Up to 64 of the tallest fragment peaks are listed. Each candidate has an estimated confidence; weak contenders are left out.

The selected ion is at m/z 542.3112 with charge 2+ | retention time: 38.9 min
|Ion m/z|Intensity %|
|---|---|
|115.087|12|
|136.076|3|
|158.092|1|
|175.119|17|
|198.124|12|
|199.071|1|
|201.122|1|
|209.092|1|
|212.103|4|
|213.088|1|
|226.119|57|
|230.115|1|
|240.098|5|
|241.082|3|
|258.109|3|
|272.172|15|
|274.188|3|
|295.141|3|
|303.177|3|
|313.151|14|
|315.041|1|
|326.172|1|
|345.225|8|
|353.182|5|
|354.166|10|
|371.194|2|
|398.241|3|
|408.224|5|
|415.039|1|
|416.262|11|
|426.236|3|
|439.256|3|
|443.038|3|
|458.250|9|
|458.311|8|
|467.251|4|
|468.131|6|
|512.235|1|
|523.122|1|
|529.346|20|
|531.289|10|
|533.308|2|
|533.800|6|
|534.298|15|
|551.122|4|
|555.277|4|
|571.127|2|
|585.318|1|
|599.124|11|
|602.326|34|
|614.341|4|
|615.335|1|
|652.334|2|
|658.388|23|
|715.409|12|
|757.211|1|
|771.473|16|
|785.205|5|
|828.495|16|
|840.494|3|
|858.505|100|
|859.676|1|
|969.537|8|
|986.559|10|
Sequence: PQSLEALAVR - very strong, 99%
Mods: none | Chemical formula: C47H82N14O15 | Mass error: -0.5 ppm | Intensity explained: 59% | Protein's organism: Homo sapiens | Precursor neutral mass: 1082.608 Da | Order not fixed by the main ion series: none
Annotation:
- y1-NH3, 158.092
- y1, 175.119
- a2, 198.124
- int SL, 201.122
- b2-NH3, 209.092
- b2, 226.119
- y2, 274.188
- b3-H2O, 295.141
- b3, 313.151
- y3, 345.225
- a4, 398.241
- b4-H2O, 408.224
- b4, 426.236
- y4, 458.311
- y5, 529.346
- prec-H2O++, 533.308
- prec-NH3++, 533.800
- b5, 555.277
- y6, 658.388
- y7, 771.473
- y8-H2O, 840.494
- y8, 858.505
- y9-NH3, 969.537
- y9, 986.559
Likely also present: QELLADIQR/2 at m/z 543.30, with b2 258.109, y2 303.177, b3 371.194, y3 416.262, y4 531.289, y5 602.326, y6 715.409, y7 828.495

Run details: Biological source: Homo sapiens. Ion dissociation was performed by HCD.